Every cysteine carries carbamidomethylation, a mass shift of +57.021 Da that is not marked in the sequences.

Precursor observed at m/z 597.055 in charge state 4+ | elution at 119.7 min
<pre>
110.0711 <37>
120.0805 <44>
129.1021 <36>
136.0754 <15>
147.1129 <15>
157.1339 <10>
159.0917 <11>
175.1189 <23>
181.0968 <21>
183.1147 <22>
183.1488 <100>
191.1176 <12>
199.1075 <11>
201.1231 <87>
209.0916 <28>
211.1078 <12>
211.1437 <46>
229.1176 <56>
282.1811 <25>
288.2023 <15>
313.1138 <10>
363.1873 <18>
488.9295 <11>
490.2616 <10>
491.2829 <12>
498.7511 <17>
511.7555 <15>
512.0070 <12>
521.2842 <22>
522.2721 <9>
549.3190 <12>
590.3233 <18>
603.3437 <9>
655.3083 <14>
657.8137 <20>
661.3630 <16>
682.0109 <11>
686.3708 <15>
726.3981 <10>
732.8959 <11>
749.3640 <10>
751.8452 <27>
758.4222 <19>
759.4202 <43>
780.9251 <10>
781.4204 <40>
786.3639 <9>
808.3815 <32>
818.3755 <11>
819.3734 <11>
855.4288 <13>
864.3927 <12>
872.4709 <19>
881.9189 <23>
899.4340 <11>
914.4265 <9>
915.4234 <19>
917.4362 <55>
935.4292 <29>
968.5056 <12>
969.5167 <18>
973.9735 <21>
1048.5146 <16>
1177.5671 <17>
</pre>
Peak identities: y(1) +K = 147.1129, y(3) +SE = 363.1873, y(4) +K = 491.2829, y(6) +EE = 749.3640, y(7) +D = 864.3927, y(8) +A = 935.4292, y(9) +I = 1048.5146, y(10) +E = 1177.5671, y(11)(2+) +H = 657.8137, y(13)(2+) +GM = 751.8452, y(14)(2+) +L = 808.3815, y(15)(2+) +F = 881.9189, y(16)(2+) +A = 917.4362, y(17)(2+) +L = 973.9735, y(18)(3+) +P = 682.0109, y(18)(4+) = 511.7555, b(2) +EV = 229.1176, y(1)-H2O = 129.1021, b(2)-H2O = 211.1078, a(2) = 201.1231, LP-CO internal = 183.1488, LP internal = 211.1437, PLA internal = 282.1811, H immonium = 110.0711, F immonium = 120.0805, y(18)(4+)+i = 512.0070
Call: EVLPLAFLGMHEIADEEKSEK (very strong, 99%)
PTMs: none
Matched intensity: 57%
Cleavages seen: 16 of 20
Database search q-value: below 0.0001
Source protein: Proteasome adapter and scaffold protein ECM29 (Ecpas, Q6PDI5)
Protein positions: 1475-1495
Organism: Mus musculus
Order taken from the database: E1-V2, G9-M10, S19-E20

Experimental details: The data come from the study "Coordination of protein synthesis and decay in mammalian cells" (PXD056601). The sample was obtained from Mus musculus. enzyme=trypsin. MS2 spectra: HCD, acquired on Orbitrap Exploris 480.